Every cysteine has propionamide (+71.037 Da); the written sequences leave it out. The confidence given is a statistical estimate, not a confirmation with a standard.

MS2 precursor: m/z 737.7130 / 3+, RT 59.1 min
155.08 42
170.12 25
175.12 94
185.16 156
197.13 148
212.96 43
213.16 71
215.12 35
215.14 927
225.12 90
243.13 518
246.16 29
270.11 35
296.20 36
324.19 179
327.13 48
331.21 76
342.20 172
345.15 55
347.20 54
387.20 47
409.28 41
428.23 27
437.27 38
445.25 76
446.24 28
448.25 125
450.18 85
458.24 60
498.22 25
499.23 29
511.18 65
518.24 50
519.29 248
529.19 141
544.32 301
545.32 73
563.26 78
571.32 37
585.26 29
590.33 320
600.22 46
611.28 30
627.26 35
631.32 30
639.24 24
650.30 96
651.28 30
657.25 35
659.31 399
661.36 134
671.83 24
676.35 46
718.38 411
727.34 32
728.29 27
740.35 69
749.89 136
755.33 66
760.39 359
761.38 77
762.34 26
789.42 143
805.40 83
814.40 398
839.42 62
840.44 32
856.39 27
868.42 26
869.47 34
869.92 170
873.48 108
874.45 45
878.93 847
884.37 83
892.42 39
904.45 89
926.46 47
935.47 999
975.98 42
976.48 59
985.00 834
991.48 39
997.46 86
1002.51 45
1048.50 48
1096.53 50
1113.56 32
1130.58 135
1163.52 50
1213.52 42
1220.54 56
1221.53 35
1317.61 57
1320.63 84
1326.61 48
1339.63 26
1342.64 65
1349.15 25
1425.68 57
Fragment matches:
y1	175.12
int. IV-CO	185.16
int. IV	213.16
a2	215.14
b2-H2O	225.12
b2	243.13
b3-H2O	324.19
y3	331.21
b3	342.20
y4-NH3	428.23
b4-H2O	437.27
y4	445.25
y5	544.32
y12++	671.83
y13++	749.89
y7	760.39
y14-H2O++	805.40
y14++	814.40
b7	869.47
y15-H2O++	869.92
y8	873.48
y15++	878.93
y16-H2O++	926.46
y16++	935.47
y17-NH3++	976.48
y17++	985.00
y9	1002.51
y10-NH3	1113.56
y10	1130.58
b11-H2O	1320.63
Candidate: EIVIEERPDQELTDVNGVR (confidence 99%)
PTMs: none | Elemental formula: C93H155N27O35 | Theoretical neutral mass: 2210.1179 Da | Precursor error: -0.3 ppm | Intensity explained: 59% | From protein: Methylthioribose-1-phosphate isomerase (MRI1, Q2NL31)

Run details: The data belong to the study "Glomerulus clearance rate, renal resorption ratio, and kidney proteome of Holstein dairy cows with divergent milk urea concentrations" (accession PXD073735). The sample originates from Bos taurus. Protein cleavage by trypsin. The mass spectrometer used for acquisition was Q Exactive HF.